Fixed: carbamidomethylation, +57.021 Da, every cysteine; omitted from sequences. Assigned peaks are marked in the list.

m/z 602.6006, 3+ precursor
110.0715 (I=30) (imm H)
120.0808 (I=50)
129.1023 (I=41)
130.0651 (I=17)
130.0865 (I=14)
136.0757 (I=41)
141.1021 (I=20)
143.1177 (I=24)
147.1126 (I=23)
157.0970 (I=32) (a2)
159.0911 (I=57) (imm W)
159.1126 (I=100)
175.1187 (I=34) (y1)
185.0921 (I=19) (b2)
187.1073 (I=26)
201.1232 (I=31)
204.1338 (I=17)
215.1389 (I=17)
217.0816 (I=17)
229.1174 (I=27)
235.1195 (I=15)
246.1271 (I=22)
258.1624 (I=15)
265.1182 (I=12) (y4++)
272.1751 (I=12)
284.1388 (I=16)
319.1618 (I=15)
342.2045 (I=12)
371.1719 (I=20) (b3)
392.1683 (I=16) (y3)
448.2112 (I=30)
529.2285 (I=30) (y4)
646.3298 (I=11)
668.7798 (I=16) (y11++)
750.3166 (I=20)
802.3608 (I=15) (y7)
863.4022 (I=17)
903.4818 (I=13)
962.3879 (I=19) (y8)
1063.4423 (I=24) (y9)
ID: SPWVCLTCSSVHCGR
Confidence: very high
Mods: only the fixed ones
Molecular formula: C74H116N24O23S3
Calculated monoisotopic mass: 1804.7807 Da
Matched intensity: 33%
Taxon: Homo sapiens
Order not shown by the fragments: S1-P2, C5-L6, S9-V11, C13-G14

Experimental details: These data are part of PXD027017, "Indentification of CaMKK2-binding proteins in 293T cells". Sample from Homo sapiens. Recorded for this sample: strain: HEK293T; material: cells; genotype: Flag empty vector; treatment: pull-down control (Flag empty vector); extract: anti-Flag immunoprecipitate. For digestion, trypsin was used. The peptide ions were fragmented by HCD; the mass spectrometer was Q Exactive.